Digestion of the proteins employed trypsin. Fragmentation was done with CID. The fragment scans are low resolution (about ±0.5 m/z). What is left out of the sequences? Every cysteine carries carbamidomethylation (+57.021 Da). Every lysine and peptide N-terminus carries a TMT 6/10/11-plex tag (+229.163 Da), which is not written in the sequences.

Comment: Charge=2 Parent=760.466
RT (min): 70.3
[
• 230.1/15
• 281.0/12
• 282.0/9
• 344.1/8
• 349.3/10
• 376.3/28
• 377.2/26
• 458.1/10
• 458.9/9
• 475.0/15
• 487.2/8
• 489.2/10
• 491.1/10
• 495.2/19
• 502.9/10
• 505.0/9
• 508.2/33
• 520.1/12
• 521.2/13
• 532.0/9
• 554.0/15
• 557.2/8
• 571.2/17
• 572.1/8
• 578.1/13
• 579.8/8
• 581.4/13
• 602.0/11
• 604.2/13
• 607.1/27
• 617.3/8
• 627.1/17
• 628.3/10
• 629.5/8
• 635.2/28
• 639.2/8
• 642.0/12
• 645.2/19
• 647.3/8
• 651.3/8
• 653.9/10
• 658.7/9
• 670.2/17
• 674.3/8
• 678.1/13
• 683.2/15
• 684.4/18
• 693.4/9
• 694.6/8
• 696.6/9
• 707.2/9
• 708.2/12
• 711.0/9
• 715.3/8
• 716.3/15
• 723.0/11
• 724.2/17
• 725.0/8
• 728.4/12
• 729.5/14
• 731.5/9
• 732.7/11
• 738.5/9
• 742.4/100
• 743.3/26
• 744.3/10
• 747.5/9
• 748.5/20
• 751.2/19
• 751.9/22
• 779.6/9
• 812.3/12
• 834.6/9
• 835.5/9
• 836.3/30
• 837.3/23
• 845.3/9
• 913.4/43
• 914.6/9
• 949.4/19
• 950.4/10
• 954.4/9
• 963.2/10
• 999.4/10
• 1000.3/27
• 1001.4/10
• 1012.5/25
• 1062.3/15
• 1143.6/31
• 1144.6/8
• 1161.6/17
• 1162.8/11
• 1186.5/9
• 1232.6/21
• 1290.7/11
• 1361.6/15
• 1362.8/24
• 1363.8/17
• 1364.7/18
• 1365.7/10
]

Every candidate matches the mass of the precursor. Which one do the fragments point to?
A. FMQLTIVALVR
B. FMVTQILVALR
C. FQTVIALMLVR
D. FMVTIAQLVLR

Option B.

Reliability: 99%
Marked peaks: y8 at 913.4, b2 at 508.2, y10 at 1143.6, b5 at 836.3, b3 at 607.1, y9 at 1012.5, b9 at 1232.6, b6 at 949.4, y6 at 684.4, b8 at 1161.6, b4 at 708.2, y7 at 812.3, y4 at 458.1, b6 iso1 at 950.4, y8 iso1 at 914.6